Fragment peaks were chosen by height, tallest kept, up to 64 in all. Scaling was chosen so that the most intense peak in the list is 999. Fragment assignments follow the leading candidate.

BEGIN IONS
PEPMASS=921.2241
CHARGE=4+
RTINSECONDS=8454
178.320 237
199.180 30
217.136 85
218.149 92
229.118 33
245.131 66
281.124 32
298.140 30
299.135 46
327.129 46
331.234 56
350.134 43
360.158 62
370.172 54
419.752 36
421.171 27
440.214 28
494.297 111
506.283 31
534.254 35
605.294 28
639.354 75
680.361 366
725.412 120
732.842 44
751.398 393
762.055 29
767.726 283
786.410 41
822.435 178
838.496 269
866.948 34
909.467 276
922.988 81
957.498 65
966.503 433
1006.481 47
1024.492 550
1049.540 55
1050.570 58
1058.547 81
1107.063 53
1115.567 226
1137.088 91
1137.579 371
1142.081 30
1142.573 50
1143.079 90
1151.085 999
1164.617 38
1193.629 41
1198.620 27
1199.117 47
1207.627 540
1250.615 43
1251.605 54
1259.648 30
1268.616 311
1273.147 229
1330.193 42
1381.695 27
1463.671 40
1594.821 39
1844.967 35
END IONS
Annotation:
1151.09	b22++
1024.49	y10
1207.63	b23++
966.50	b18++
751.40	y7
1137.58	y11
680.36	y6
1268.62	y12
767.73	b22+++
909.47	y9
838.50	b8
1273.15	b24++
1115.57	b21++
822.44	y8
725.41	b7
494.30	y4
218.15	y2
1143.08	b22-NH3++ isotope
217.14	internal IM-CO
922.99	b17++
1058.55	b20++
639.35	b12++
245.13	internal IM
957.50	b18-H2O++
360.16	internal MLD
1050.57	b10
331.23	y3
1049.54	b20-H2O++
370.17	internal PSNA
1107.06	b21-NH3++
1142.57	b22-NH3++
1006.48	y10-H2O
1199.12	b23-NH3++
299.14	internal PSN
327.13	internal PDN
350.13	internal GEY
1250.62	y12-H2O
1594.82	b15
1164.62	b11
419.75	b8++
1844.97	b17
229.12	internal LD
281.12	internal PSN-H2O
1142.08	b22-H2O++
440.21	internal LPDN
1198.62	b23-H2O++
421.17	internal AGEY
1381.70	y13
Best match: GMRPLAVLPDNITTDHLSPSNAIMLDSAAGEYLAK
Confidence: firm
PTMs: none | Elemental formula: C160H261N43O52S2 | Bonds covered: 21 of 34 | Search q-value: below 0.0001 | Measured neutral mass: 3680.867 Da

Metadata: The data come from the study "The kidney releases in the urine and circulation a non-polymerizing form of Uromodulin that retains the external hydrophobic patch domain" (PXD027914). Recorded for this sample: organism: Homo sapiens; method: Orbitrap Fusion Lumos, trypsin digest, EThcD. Peptides were generated by digestion with trypsin. These are HCD spectra.